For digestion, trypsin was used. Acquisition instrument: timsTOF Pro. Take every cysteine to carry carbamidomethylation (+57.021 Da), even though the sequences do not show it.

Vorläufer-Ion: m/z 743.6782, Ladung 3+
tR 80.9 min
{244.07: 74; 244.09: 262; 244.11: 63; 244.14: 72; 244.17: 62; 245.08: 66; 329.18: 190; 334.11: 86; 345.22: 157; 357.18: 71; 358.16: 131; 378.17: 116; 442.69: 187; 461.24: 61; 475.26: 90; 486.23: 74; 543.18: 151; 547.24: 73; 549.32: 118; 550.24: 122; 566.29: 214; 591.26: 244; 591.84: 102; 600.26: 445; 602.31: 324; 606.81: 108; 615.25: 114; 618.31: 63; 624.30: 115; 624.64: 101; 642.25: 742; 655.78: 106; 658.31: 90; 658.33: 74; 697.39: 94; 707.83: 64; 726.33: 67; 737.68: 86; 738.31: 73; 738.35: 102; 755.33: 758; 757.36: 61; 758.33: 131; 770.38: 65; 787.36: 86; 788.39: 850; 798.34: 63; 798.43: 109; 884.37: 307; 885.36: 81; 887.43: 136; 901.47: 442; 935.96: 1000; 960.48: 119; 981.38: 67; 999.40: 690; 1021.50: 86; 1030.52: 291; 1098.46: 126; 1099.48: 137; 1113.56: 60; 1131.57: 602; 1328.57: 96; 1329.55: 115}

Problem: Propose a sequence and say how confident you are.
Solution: HCNMVLEDVTELWQETPK
Estimated confidence: very strong
Alternatives: n/a

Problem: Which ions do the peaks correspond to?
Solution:
244.17 y2
345.22 y3
602.31 y5
788.39 y6
901.47 y7
1030.52 y8
1131.57 y9
566.29 y9++
543.18 b4
642.25 b5
755.33 b6
378.17 b6++
884.37 b7
442.69 b7++
999.40 b8
1098.46 b9
600.26 b10++
1328.57 b11
770.38 y6-H2O
1113.56 y9-H2O
606.81 y10-H2O++
738.31 b6-NH3
591.26 b10-H2O++
655.78 b11-H2O++
737.68 parent-H2O+++
245.08 internal ED
358.16 internal LED

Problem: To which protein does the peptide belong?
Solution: Small nuclear ribonucleoprotein Sm D2 (BJG266_LOCUS33326, A0A815IEY3, Adineta steineri), residues 64 to 81.

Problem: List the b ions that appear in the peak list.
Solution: b4, b5, b6, b7, b8, b9, b10 and b11.